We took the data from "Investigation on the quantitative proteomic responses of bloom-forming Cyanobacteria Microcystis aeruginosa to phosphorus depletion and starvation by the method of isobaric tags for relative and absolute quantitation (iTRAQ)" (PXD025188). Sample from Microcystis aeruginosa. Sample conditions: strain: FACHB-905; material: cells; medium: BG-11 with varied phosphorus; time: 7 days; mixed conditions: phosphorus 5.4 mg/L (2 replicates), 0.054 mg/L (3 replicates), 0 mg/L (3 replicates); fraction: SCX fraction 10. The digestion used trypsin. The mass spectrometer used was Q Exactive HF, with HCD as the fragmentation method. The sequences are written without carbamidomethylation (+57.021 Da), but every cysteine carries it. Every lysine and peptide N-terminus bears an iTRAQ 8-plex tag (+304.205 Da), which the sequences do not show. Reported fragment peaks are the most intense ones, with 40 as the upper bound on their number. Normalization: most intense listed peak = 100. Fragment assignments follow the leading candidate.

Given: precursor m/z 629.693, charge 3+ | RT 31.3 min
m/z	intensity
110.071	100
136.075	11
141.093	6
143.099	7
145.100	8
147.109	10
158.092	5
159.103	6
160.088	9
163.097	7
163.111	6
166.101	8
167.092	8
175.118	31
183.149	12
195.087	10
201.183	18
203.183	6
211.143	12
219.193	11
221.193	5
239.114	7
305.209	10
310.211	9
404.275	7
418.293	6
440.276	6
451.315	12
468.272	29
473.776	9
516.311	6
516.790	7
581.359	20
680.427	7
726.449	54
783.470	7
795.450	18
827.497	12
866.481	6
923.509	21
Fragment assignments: y1 = 175.118; y4 = 516.311; y6 = 726.449; y7 = 827.497; b1 = 468.272; b2 = 581.359; b3 = 680.427; b4 = 795.450; b5 = 866.481; b6 = 923.509; y1-NH3 = 158.092; y8-H2O++ = 473.776; a1 = 440.276; int. GH-CO = 167.092; int. PI-CO = 183.149; int. GH = 195.087; int. PI = 211.143; int. HT = 239.114; int. PIV = 310.211; Imm-H = 110.071; Imm-Y = 136.075
Ranking: {"YLVDAGHTPIVLER": "confident, 99%"}
Modified residues: only the fixed ones | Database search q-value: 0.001 | Source protein: Phytoene dehydrogenase (pds, B0JT71) | Observed mass: 1886.057 Da | Order not fixed by the main ion series: P9-I10, V11-E13